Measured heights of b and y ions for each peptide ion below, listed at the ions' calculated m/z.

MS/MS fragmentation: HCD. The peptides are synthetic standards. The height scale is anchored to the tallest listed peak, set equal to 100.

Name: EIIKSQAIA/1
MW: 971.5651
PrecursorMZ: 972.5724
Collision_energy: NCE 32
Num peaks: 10
203.139 2 y2
243.134 100 b2
356.218 25 b3
484.313 16 b4
571.345 38 b5
617.362 34 y6
699.404 23 b6
730.446 13 y7
770.441 39 b7
883.525 22 b8

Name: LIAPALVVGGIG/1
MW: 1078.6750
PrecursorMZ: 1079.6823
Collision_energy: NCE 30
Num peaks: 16
227.175 18 b2
298.213 22 b3
303.166 6 y4
395.265 40 b4
402.235 15 y5
466.302 100 b5
501.303 8 y6
579.386 90 b6
614.387 8 y7
678.455 92 b7
777.523 24 b8
782.477 39 y9
834.545 12 b9
853.514 13 y10
891.566 38 b10
1004.650 7 b11

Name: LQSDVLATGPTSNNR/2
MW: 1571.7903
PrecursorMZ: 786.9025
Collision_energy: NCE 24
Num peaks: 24
175.119 2 y1
242.150 43 b2
289.162 3 y2
329.182 7 b3
403.205 4 y3
444.209 16 b4
490.237 7 y4
543.277 30 b5
565.302 1 y11^2
591.284 1 y5
656.361 21 b6
666.331 3 y13^2
688.337 39 y6
727.398 16 b7
730.360 5 y14^2
745.359 98 y7
828.446 12 b8
846.406 93 y8
885.468 6 b9
917.444 100 y9
1030.528 72 y10
1129.596 12 y11
1244.623 9 y12
1331.655 50 y13

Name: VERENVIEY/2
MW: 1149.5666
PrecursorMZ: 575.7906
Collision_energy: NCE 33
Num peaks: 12
182.081 45 y1
229.118 1 b2
311.124 5 y2
314.656 4 b5^2
364.190 5 b6^2
385.219 3 b3
514.262 3 b4
628.305 35 b5
727.373 100 b6
840.457 55 b7
922.463 2 y7
969.500 32 b8

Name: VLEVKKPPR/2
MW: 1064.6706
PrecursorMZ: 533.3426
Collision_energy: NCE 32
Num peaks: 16
175.119 26 y1
213.160 69 b2
272.172 23 y2
313.211 14 y5^2
342.202 69 b3
362.745 43 y6^2
369.224 100 y3
427.266 67 y7^2
441.271 10 b4
483.808 79 y8^2
497.319 75 y4
569.366 6 b5
625.414 81 y5
697.461 12 b6
724.483 44 y6
853.525 76 y7

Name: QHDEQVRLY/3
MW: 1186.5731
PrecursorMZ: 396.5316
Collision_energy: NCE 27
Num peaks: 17
182.081 35 y1
255.601 5 b4^2
266.125 7 b2
275.671 1 y4^2
295.165 8 y2
319.630 6 b5^2
381.152 6 b3
447.215 6 b7^2
451.266 100 y3
503.757 2 b8^2
510.194 28 b4
530.265 3 y8^2
550.335 96 y4
638.253 12 b5
678.393 12 y5
807.436 3 y6
922.463 5 y7